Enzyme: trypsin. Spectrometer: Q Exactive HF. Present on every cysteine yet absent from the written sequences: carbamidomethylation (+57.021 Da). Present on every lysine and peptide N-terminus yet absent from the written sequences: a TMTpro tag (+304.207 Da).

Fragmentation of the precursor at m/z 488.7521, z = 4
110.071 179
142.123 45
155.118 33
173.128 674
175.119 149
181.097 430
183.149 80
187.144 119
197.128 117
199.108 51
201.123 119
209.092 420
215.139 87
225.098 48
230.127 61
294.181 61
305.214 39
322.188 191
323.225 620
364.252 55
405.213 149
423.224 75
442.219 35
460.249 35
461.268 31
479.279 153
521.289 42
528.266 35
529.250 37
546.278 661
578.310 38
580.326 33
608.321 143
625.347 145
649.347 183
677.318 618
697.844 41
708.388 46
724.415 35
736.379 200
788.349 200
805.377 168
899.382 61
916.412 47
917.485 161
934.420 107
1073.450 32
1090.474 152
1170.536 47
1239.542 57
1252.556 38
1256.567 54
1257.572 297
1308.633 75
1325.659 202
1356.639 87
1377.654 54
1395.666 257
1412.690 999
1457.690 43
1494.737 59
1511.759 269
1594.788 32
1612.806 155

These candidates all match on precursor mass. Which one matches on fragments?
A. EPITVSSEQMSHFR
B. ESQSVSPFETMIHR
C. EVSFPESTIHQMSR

The answer is EPITVSSEQMSHFR, option A.

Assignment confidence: 0.99
Fragment matches:
110.07  immonium H
175.12  y(1)
230.13  y(3)++
305.21  tag ion
322.19  y(2)
442.22  y(3)-NH3
528.27  y(4)-H2O
529.25  y(4)-NH3
546.28  y(4)
677.32  y(5)
788.35  y(6)-NH3
805.38  y(6)
916.41  y(7)-H2O
934.42  y(7)
1090.47  y(9)-H2O
1612.81  b(12)-H2O